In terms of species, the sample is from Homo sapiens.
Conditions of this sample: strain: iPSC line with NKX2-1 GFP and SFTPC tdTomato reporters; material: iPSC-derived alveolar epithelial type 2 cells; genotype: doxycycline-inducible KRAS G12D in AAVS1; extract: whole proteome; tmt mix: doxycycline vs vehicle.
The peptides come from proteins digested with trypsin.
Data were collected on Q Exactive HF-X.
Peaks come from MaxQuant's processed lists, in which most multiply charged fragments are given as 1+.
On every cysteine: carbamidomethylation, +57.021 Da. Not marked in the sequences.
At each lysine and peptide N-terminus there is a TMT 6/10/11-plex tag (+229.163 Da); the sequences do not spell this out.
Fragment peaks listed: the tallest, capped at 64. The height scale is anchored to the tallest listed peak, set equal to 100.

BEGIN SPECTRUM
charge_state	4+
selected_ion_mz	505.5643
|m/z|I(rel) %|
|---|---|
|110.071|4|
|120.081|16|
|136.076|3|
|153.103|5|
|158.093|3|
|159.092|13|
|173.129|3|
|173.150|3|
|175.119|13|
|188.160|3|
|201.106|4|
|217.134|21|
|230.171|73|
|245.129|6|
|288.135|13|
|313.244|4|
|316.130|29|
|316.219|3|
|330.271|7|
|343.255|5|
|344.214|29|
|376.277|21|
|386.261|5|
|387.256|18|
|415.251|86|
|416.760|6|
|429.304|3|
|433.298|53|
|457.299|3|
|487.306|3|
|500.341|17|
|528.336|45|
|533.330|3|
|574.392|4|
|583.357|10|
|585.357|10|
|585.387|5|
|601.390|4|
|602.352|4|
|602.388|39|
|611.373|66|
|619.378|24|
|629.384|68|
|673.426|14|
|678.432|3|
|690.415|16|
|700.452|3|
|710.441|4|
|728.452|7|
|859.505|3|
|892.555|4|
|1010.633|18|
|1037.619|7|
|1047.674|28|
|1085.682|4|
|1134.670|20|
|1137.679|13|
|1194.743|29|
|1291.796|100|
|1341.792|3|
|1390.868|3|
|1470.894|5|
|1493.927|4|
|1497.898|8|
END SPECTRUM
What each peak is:
m/z 376.277: y1 +K
m/z 433.298: y2 +G
m/z 619.378: y3 +W
m/z 690.415: y4 +A
m/z 1047.674: y5 +K
m/z 1194.743: y6 +F
m/z 1291.796: y7 +P
m/z 1390.868: y8 +V
m/z 344.214: b1 +N
m/z 415.251: b2 +A
m/z 528.336: b3 +I
m/z 629.384: b4 +T
m/z 728.452: b5 +V
m/z 602.352: y3-NH3
m/z 611.373: b4-H2O
m/z 710.441: b5-H2O
m/z 316.219: a1
m/z 387.256: a2
m/z 500.341: a3
m/z 601.390: a4
m/z 700.452: a5
m/z 217.134: internal-PF-CO
m/z 245.129: internal-PF
m/z 429.304: internal-KA
m/z 602.388: internal-PFK
m/z 673.426: internal-PFKA
m/z 859.505: internal-PFKAW
m/z 120.081: F immonium
m/z 159.092: W immonium
m/z 230.171: intact tag
Candidate peptides:
1) NAITVPFKAWGK | 99%
Elemental formula: C88[13C]12H158N19[15N]3O21
Calculated monoisotopic mass: 2018.2286 Da
Precursor mass error: -0.2 ppm
Explained intensity: 77%
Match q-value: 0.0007
Protein match: Transcriptional regulator protein Pur-beta (PURB, Q96QR8)
Organism: Homo sapiens